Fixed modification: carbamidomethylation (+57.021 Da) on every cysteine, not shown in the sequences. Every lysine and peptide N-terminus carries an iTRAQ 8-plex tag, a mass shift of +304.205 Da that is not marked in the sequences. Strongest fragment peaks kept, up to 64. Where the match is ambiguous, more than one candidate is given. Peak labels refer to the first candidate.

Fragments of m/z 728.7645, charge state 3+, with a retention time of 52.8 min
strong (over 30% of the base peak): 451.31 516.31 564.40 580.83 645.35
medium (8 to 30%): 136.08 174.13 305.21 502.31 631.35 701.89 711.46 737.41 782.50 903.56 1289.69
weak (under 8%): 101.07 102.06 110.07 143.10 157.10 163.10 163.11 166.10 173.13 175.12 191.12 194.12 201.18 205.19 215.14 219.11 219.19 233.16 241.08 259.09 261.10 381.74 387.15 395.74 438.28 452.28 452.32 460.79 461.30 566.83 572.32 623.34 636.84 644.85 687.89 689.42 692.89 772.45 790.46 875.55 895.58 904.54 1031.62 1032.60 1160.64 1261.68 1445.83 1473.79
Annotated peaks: no ion series assigned
Shortlist: no confident match
Neutral mass: 2183.272 Da

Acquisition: Peptides were generated by digestion with trypsin. Acquisition was done on Q Exactive.